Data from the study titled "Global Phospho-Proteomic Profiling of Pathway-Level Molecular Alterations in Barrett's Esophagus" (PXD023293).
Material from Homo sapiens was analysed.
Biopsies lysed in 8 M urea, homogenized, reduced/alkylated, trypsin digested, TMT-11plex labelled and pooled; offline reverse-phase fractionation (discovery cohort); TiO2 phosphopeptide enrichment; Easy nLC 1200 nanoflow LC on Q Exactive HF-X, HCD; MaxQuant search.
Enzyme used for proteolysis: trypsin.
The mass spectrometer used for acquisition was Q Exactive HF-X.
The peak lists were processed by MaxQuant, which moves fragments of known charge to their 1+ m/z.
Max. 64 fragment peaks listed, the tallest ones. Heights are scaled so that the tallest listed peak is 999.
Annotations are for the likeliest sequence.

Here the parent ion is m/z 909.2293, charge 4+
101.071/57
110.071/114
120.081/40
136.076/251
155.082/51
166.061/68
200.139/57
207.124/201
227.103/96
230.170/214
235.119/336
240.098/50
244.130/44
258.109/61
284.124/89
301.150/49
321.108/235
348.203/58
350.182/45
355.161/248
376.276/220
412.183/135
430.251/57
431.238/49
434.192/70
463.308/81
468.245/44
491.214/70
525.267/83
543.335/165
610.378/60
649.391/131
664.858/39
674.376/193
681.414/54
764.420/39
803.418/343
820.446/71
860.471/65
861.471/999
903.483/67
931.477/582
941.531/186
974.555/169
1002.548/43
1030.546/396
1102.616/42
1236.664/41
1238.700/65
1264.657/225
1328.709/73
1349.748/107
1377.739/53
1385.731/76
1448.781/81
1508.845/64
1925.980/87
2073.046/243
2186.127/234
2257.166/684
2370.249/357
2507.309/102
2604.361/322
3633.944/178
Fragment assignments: y1 +K[TMT6plex] = 376.276; y2 +S = 463.308; y3 +F = 610.378; y4 +A = 681.414; y6 +PY = 941.531; y9 +PSI = 1238.700; y11 +NR = 1508.845; y14 +C[Carbamidomethyl]QE = 1925.980; y15 +F = 2073.046; y16 +L = 2186.127; y17 +A = 2257.166; y18 +I = 2370.249; y19 +H = 2507.309; y20 +P = 2604.361; b2 +[TMT6plex]-AE = 430.251; b3 +L = 543.335; b4 +M = 674.376; b5 +E = 803.418; b6 +Q = 931.477; b7 +V = 1030.546; b9 +PH = 1264.657; b10 +I = 1377.739; b11 +A = 1448.781; a6 = 903.483; a7 = 1002.548; a9 = 1236.664; a10 = 1349.748; internal PH-CO = 207.124; internal PH = 235.119; internal EQ-H2O = 240.098; internal EQ = 258.109; internal PHI = 348.203; Q immonium = 101.071; H immonium = 110.071; F immonium = 120.081; Y immonium = 136.076; intact tag = 230.170
Likeliest peptide: [TMT6plex]-AELMEQVPHIALFC[Carbamidomethyl]QENRPSIPYAFSK[TMT6plex]
Est. probability: 0.99
Modifications: a TMT 6/10/11-plex tag on the N-terminus, carbamidomethylation on C14 and a TMT 6/10/11-plex tag on K27; Molecular formula: C159[13C]8H259N39[15N]2O45S2; Precursor error: -0.2 ppm; Intensity explained: 66%; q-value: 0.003; From protein: Serine/threonine-protein phosphatase 4 regulatory subunit 1 (PPP4R1, Q8TF05); Residues: 104-130